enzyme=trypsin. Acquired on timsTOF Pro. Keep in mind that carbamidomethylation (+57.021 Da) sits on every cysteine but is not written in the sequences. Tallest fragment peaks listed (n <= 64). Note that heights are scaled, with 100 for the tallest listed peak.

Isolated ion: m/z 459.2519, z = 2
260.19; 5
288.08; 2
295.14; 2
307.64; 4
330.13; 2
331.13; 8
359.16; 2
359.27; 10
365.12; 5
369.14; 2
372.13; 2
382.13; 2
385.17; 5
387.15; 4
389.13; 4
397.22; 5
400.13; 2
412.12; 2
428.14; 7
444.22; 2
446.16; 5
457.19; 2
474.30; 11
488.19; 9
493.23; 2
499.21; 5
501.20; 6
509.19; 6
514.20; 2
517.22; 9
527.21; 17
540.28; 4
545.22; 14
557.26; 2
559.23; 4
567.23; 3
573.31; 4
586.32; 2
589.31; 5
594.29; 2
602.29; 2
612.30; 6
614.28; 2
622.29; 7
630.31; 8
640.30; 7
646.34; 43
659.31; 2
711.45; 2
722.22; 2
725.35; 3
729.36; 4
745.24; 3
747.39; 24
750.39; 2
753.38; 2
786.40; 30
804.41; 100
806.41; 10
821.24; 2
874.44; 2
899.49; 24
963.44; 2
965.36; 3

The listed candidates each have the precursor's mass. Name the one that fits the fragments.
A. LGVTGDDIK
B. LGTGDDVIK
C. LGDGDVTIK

B, namely LGTGDDVIK. b and y ions with a match: 3 for A, 9 for B and 4 for C.

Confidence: 99%
Labelled peaks: 260.19 [y2], 359.27 [y3], 474.30 [y4], 589.31 [y5], 646.34 [y6], 747.39 [y7], 804.41 [y8], 444.22 [b5], 559.23 [b6], 786.40 [y8-H2O], 640.30 [b7-H2O], 753.38 [b8-H2O], 288.08 [GDD internal], 330.13 [DDV internal], 331.13 [GTGD internal], 389.13 [TGDD internal]